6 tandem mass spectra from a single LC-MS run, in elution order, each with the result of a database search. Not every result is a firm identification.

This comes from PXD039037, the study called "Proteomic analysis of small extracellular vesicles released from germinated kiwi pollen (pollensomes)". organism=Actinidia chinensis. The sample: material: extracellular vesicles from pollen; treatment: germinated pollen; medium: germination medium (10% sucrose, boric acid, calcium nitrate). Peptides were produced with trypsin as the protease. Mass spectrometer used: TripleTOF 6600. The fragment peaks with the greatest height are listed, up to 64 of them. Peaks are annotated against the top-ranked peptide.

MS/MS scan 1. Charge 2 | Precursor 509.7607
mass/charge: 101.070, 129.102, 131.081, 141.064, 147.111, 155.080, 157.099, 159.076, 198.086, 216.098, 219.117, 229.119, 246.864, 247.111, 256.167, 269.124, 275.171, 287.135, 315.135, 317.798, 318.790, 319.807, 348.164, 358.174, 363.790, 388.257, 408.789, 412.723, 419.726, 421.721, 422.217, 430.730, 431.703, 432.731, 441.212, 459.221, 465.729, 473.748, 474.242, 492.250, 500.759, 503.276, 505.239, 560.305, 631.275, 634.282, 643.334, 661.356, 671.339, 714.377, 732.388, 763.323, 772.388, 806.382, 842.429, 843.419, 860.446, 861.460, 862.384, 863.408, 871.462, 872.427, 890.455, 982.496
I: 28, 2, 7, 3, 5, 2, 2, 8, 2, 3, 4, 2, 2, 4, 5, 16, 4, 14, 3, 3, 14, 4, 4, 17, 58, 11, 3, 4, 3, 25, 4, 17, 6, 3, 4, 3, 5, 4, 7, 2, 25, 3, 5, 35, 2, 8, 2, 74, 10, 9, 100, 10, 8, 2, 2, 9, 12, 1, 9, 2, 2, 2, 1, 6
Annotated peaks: -
ID: unknown

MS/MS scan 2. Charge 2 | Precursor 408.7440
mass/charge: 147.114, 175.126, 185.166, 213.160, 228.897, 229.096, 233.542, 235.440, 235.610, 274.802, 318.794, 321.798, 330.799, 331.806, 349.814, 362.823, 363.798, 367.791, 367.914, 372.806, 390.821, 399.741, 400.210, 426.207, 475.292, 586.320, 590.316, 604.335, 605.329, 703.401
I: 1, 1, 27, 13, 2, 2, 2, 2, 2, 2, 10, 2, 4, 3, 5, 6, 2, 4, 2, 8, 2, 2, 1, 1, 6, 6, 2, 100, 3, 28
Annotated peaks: y1 +K (147.114), y4 +SQI (475.292), y5 +E (604.335), y6 +V (703.401), b2 +IV (213.160), y5-18 (586.320), a2 (185.166), prec-18^2 (399.741)
ID: IVESQIK - 75%

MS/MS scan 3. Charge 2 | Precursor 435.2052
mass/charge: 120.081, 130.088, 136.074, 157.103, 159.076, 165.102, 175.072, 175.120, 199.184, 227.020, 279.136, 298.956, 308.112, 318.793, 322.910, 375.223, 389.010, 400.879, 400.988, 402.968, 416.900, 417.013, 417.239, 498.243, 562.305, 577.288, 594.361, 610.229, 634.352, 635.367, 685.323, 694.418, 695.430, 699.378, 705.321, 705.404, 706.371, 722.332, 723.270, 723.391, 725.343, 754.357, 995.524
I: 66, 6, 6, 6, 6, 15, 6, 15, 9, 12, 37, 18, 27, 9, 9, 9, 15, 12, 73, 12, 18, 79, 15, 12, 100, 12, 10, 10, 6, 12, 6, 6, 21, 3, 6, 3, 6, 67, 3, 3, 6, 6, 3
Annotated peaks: -
ID: unknown

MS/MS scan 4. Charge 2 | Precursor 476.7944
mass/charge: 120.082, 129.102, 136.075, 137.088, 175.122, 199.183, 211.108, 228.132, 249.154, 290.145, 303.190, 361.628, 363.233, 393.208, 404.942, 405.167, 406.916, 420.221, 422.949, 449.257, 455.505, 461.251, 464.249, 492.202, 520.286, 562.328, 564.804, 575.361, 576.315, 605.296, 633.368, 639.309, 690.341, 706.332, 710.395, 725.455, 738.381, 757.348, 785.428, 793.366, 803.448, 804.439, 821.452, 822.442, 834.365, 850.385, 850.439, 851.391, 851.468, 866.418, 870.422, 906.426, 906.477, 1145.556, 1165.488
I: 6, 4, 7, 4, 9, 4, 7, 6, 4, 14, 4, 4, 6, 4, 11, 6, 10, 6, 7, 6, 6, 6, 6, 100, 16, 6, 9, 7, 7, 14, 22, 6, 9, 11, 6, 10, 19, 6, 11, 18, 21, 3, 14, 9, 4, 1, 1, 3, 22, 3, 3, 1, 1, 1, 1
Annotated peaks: -
ID: unknown

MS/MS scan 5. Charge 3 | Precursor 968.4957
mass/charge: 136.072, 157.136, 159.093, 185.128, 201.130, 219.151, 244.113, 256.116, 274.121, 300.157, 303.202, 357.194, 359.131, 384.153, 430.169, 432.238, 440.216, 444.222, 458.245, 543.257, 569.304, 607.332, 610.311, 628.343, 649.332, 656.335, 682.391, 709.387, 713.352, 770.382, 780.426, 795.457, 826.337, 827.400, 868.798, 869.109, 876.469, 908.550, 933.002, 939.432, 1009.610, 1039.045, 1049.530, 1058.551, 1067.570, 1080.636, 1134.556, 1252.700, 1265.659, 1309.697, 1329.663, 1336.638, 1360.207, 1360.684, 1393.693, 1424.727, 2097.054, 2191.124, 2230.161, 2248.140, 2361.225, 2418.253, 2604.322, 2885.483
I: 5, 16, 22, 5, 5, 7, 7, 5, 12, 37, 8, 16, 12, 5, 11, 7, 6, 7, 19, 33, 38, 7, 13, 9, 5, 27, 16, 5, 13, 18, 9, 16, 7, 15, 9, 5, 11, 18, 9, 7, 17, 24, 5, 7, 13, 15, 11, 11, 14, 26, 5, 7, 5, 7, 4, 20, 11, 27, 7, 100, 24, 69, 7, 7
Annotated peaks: -
ID: no confident match

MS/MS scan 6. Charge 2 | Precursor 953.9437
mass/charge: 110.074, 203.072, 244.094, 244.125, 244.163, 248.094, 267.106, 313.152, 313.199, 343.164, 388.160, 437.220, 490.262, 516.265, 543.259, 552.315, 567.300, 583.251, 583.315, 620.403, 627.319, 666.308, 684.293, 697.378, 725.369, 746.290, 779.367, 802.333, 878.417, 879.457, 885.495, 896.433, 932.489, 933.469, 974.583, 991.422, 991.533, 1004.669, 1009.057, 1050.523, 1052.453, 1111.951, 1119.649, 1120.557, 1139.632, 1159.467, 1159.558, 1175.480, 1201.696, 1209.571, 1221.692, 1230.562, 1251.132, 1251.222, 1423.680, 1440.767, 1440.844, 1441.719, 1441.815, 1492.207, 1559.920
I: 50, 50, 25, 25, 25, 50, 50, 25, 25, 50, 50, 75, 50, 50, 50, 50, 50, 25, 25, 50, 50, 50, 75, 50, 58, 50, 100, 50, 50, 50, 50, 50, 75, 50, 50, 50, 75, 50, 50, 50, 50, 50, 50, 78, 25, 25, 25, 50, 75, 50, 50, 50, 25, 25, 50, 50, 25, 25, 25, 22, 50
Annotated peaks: -
ID: unassigned